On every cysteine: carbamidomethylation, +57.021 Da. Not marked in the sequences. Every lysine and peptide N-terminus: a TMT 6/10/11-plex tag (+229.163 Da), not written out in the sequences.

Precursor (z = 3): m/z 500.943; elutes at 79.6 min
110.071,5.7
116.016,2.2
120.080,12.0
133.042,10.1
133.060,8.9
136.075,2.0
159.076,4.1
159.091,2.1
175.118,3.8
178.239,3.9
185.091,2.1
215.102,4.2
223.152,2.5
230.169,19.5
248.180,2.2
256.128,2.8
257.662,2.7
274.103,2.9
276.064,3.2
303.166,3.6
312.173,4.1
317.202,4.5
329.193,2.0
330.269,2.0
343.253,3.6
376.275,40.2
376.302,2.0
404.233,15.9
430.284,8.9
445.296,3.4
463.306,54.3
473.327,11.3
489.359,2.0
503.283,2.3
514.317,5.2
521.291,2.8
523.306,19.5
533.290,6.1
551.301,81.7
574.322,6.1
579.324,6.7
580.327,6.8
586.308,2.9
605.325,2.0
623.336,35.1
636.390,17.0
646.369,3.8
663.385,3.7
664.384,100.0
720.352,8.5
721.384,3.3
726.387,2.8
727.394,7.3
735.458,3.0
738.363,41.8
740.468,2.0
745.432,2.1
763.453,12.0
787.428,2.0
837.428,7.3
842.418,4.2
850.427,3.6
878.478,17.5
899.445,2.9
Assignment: SSFLVDCSK
Conf.: 0.99
Formula: C60[13C]8H111N13[15N]2O20S; Calculated monoisotopic mass: 1499.8060 Da; Explained intensity: 79%; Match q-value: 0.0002; Taxon: Felis catus; Measured neutral mass: 1499.807 Da; Residues the ladder does not order: none
Fragment assignments:
120.08,F immonium
133.04,C(cam) immonium
215.10,int. VD
223.15,y2-18^2
230.17,tag ion
276.06,int. DC
303.17,y3-18^2
312.17,y3^2
317.20,b1
376.28,y1
404.23,b2
445.30,y2-18
463.31,y2
523.31,a3
533.29,b3-18
551.30,b3
605.33,y3-18
623.34,y3
636.39,a4
646.37,b4-18
664.38,b4
720.35,y4-18
735.46,a5
738.36,y4
763.45,b5
837.43,y5
878.48,b6

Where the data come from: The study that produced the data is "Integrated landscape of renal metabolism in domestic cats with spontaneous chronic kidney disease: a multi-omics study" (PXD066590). Organism(s): Felis catus. Conditions of this sample: material: kidney cortex. The sample was digested using trypsin. Instrument: Orbitrap Fusion Lumos.